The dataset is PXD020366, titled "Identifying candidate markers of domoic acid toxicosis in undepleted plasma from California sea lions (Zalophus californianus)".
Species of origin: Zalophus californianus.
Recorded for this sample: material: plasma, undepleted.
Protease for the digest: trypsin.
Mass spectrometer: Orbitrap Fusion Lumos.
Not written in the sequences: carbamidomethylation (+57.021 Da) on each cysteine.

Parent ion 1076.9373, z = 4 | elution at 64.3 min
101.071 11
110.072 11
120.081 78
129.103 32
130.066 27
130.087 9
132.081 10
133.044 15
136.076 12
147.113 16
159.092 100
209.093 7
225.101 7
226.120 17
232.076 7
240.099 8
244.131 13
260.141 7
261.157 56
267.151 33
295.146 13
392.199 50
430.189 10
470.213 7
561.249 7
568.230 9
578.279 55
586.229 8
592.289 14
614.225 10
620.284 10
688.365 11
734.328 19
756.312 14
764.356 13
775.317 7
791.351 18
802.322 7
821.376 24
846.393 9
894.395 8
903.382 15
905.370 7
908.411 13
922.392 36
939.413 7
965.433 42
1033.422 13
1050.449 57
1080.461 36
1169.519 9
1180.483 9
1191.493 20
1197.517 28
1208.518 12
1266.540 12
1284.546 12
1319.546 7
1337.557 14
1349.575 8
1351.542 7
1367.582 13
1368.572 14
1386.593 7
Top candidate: FFTSHNGMQFSTWDNDNDKYEGNCAEQDGSGWWMNK picked at isotope +1 (probable, 95%)
Formula: C186H251N51O63S3
Matched intensity: 83%
Cleavages seen: 20 of 35
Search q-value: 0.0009
Protein: Fibrinogen gamma chain (FGG, A0A6J2DFB1)
Location: 329-364
Protein's organism: Zalophus californianus
Precursor neutral mass: 4303.720 Da (M+1 peak)
Order not shown by the fragments: T3-H5, T12-N23, C24-A25
Fragment matches: 101.071 (imm. Q); 110.072 (imm. H); 120.081 (imm. F); 129.103 (y1-H2O+); 130.087 (y1-NH3+); 133.044 (imm. C(cam)); 136.076 (imm. Y); 147.113 (y1+); 159.092 (imm. W); 225.101 (int SH); 232.076 (int CA); 244.131 (y2-NH3+); 261.157 (y2+); 267.151 (a2+); 295.146 (b2+); 392.199 (y3+); 430.189 (int GWW); 561.249 (y4-NH3+); 578.279 (y4+); 592.289 (a5+); 620.284 (b5+); 734.328 (b6+); 764.356 (y5+); 791.351 (b7+); 821.376 (y6+); 894.395 (a8+); 905.370 (b8-NH3+); 908.411 (y7+); 922.392 (b8+); 965.433 (y8+); 1033.422 (b9-NH3+); 1050.449 (b9+); 1080.461 (y9+); 1169.519 (a10+); 1180.483 (b10-NH3+); 1191.493 (y10-NH3+); 1197.517 (b10+); 1208.518 (y10+); 1266.540 (b11-H2O+); 1284.546 (b11+); 1319.546 (y11-H2O+); 1337.557 (y11+); 1367.582 (b12-H2O+); 1368.572 (b23++)